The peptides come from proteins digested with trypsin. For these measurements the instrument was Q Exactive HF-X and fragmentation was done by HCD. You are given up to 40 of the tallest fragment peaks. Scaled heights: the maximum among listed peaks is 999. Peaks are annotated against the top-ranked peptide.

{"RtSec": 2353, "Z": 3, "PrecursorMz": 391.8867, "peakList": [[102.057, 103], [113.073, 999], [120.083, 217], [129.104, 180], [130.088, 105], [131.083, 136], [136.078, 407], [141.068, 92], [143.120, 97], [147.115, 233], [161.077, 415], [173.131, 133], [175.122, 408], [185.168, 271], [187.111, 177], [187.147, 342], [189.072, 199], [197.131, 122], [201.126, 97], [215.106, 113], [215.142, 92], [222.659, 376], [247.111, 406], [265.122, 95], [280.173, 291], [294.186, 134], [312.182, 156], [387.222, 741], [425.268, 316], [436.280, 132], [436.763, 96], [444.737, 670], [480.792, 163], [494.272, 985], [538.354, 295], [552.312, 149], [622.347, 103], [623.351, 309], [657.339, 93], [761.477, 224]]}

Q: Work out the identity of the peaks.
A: 175.122 is y1, 312.182 is y2, 425.268 is y3, 538.354 is y4, 102.057 is a1, 265.122 is a2, 136.078 is imm. Y

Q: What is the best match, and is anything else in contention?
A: EYETIIIHR
Confidence in the match: 95%

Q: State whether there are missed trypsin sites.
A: Missed sites: 0.